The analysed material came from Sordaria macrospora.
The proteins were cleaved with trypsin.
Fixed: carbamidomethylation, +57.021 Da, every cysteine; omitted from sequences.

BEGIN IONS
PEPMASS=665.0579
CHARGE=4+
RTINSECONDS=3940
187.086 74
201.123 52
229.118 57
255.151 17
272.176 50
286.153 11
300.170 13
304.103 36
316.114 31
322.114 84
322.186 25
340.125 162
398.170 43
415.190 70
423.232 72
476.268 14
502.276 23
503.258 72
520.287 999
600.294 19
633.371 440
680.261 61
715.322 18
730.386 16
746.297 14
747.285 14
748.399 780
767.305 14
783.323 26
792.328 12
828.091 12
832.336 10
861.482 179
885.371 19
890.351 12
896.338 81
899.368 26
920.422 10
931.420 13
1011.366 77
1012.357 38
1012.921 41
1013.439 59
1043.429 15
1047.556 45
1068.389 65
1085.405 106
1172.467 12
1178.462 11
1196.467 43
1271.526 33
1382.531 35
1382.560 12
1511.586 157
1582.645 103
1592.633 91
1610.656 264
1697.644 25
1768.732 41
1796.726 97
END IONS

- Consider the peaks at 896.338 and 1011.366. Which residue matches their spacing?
  Subtraction gives 115.028, which matches the residue mass of aspartate (D) (115.027).

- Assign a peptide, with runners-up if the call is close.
  DSHPNESEDGKGEEVWIDLPTFR - 0.99

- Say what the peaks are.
  y4: 520.287
y6: 748.399
y5: 633.371
b15: 1610.656
y7: 861.482
b3: 340.125
b14: 1511.586
b16: 1796.726
b15-H2O: 1592.633
b3-H2O: 322.114
b8: 896.338
b9: 1011.366
y3: 423.232
y4-NH3: 503.258
b10: 1068.389
b6: 680.261
internal-EV: 229.118
internal-EV-CO: 201.123
internal-WI-CO: 272.176
y8: 1047.556
b11: 1196.467
b18++: 1012.921
a16: 1768.732
internal-GEE: 316.114
y2: 322.186
y4-H2O: 502.276
y6-H2O: 730.386
b14-H2O++: 747.285
b7: 767.305
internal-WI: 300.170
b16-NH3++: 890.351
b13: 1382.560
internal-VW: 286.153
b11-H2O: 1178.462

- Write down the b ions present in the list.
  b3, b6, b7, b8, b9, b10, b11, b13, b14, b15, b16 and b18.

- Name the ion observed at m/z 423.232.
  The peak at m/z 423.232 is the ion y3, which here means the last 3 residues (TFR), charge 1+.